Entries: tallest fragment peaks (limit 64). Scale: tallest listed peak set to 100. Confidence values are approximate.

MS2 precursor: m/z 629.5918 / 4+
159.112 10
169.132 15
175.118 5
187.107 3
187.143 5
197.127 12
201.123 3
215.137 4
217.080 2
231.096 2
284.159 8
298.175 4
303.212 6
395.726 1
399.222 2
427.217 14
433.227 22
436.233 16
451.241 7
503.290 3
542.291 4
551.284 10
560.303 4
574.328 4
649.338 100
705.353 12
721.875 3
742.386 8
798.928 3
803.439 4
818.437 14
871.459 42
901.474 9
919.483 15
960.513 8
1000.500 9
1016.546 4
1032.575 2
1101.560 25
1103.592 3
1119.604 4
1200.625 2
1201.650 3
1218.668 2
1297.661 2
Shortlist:
1. AGYDKGILTISVPVTEPEAAAEKR: 0.99
PTMs: none
Molecular formula: C111H183N29O37
Theoretical neutral mass: 2514.3330 Da
Precursor error: +2.0 ppm
Share of listed intensity explained: 86%
Bonds covered: 13 of 23
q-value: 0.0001
Protein match: Heat shock protein hspX (hspX, I7FFV0)
Location: 114-137
Protein's organism: Mycolicibacterium smegmatis
Neutral mass: 2514.338 Da
Order not fixed by the main ion series: A1-I7, V14-T15, P17-A19, A21-E22
Labelled peaks: 649.338 y12^2; 871.459 y8; 433.227 y12^3; 436.233 y8^2; 169.132 int. VP-CO; 919.483 b9; 818.437 b8; 427.217 int. PVTE; 705.353 b7; 197.127 int. VP; 159.112 int. SV-CO; 901.474 b9-H2O; 1000.500 y9; 284.159 int. SVP; 742.386 y14^2; 451.241 b9-H2O^2; 303.212 y2; 175.118 y1; 187.143 int. LT-CO; 574.328 y5; 215.137 int. LT; 560.303 b11^2; 298.175 int. PVT; 1119.604 b11; 503.290 y4; 798.928 y15^2; 187.107 int. SV; 201.123 int. IS; 1201.650 b12-NH3; 1103.592 y21-H2O^2; 1032.575 b10; 1297.661 y12; 231.096 int. TE; 1200.625 y11; 1218.668 b12

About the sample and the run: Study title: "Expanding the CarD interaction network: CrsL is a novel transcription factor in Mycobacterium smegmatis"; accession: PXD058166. The sample under study is from Mycolicibacterium smegmatis. Sample conditions: material: cells; genotype: ApeB-FLAG; treatment: anhydrotetracycline induction; dose: 10 ng/mL anhydrotetracycline; time: stationary phase (24 h); medium: Middlebrook 7H9 with 0.2% glycerol and 0.05% Tween 80; extract: anti-FLAG immunoprecipitation eluate. The proteins were cleaved with trypsin. Run on Orbitrap Fusion Lumos, fragmented with HCD.